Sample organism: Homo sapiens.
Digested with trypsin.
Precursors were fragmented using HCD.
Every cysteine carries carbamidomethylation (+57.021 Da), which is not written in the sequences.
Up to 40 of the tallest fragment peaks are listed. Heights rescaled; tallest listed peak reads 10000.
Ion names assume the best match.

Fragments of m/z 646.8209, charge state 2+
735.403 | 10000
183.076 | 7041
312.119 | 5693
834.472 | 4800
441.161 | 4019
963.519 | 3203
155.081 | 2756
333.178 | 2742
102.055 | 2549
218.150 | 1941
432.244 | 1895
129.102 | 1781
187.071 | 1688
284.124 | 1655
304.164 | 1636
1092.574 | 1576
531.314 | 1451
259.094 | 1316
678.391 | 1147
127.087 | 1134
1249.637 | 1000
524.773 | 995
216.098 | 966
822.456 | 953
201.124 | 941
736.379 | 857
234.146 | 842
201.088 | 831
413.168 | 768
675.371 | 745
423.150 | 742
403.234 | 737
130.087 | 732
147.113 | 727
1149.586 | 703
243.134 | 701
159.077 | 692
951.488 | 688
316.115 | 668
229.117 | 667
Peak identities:
immonium E: 102.055
y1-H2O: 129.102
y1-NH3: 130.087
y1: 147.113
int(GE-CO): 159.077
b2-H2O: 183.076
int(GE): 187.071
b2: 201.088
y2-NH3: 201.124
y2: 218.150
int(EV): 229.117
int(EE): 259.094
int(VGF): 304.164
b3-H2O: 312.119
int(GEE): 316.115
y3: 333.178
int(VGFV): 403.234
y4: 432.244
b4-H2O: 441.161
y5: 531.314
y6: 678.391
y7: 735.403
y8: 834.472
y9: 963.519
y10: 1092.574
y11: 1149.586
Match: [Acetyl]-TGEEVGFVVDAK (near certain)
Modified residues: acetylation on the N-terminus; Chemical formula: C57H89N13O21; Theoretical neutral mass: 1291.6296 Da; Intensity explained: 81%; Measured neutral mass: 1291.627 Da